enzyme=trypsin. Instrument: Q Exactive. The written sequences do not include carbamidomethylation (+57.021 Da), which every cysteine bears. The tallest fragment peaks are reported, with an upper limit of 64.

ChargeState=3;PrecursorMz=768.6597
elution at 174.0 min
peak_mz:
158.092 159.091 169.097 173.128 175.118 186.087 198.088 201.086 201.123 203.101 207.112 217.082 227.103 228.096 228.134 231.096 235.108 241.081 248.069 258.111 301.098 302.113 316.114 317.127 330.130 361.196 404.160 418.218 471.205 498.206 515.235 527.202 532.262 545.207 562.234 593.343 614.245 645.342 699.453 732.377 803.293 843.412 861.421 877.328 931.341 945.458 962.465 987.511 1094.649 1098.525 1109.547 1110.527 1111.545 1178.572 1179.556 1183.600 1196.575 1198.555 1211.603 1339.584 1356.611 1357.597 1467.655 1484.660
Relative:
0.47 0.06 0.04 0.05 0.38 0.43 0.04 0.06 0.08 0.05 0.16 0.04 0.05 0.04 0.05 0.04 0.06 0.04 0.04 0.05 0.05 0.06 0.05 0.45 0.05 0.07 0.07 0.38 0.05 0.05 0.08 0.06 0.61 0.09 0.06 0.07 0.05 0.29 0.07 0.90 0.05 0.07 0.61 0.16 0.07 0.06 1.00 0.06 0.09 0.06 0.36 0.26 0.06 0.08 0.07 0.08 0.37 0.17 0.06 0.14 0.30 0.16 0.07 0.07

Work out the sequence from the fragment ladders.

The precursor is at m/z 768.6597, its charge is 3+, and its neutral mass is 2302.957 Da.

y series | from C-terminus | start H2O + H+ (19.018):
y1 175.118: +156.100 = R
y2 361.196: +186.078 = W
y3 418.218: +57.022 = G
y4 532.262: +114.044 = N
y5 645.342: +113.080 = L/I
y6 732.377: +87.035 = S
y7 861.421: +129.044 = E
y8 962.465: +101.044 = T
y9 1109.547: +147.082 = F
y10 1196.575: +87.028 = S
y11 1356.611: +160.036 = C(+57.02)
y ion 1484.660: +128.049 = a gap that fits Q, or A + G (order open)
Mass difference, last y ion to MH+: 819.30 = residues left unassigned

With a proton (1.007) as the starting point, the b ladder from the N-terminus reads:
b2 186.087: +185.080 = a gap that fits A + N, or G + Q (order open)
b3 317.127: +131.040 = M
b4 404.160: +87.033 = S
b6 562.234: +158.074 = a gap that fits A + S, or G + T (order open)
b ion 877.328: +315.094 = residues left unassigned

Joining the ladders at b 562.234 and y 1484.660: 258.08 = tentatively E + E
Joining the ladders at b 877.328 and y 1484.660: 57.02 = G
Joining the ladders at b 877.328 and y 1356.611: 71.03 = A

So far the sequence reads [185.080]MS[158.074][258.08]GACSFTESLNGWR, with masses in place of the unread parts. L = Leu or Ile.

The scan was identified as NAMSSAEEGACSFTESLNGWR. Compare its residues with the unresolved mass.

NA accounts for the 185.080 gap (calc. 185.080).
SA accounts for the 158.074 gap (calc. 158.069).
EE accounts for the 258.08 gap (calc. 258.085).
The peptide's calculated mass is 2302.958 Da.

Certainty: 0.99
Marked peaks: a2+ at 158.092; imm(W) at 159.091; int. SL-CO at 173.128; y1+ at 175.118; b2+ at 186.087; int. AE at 201.086; int. SL at 201.123; int. TE-CO at 203.101; int. SF-CO at 207.112; int. ES at 217.082; int. LN at 228.134; int. TE at 231.096; int. SF at 235.108; int. CS at 248.069; int. EGA at 258.111; int. EEG at 316.114; b3+ at 317.127; int. AEE at 330.130; y2+ at 361.196; b4+ at 404.160; y3+ at 418.218; y4-NH3+ at 515.235; y4+ at 532.262; b6-NH3+ at 545.207; b6+ at 562.234; y5+ at 645.342; y6+ at 732.377; b8-NH3+ at 803.293; y7-H2O+ at 843.412; y7+ at 861.421; b9+ at 877.328; b10-NH3+ at 931.341; y8+ at 962.465; y9+ at 1109.547; y10-H2O+ at 1178.572; y10-NH3+ at 1179.556; y10+ at 1196.575; y11-NH3+ at 1339.584; y11+ at 1356.611; y13+ at 1484.660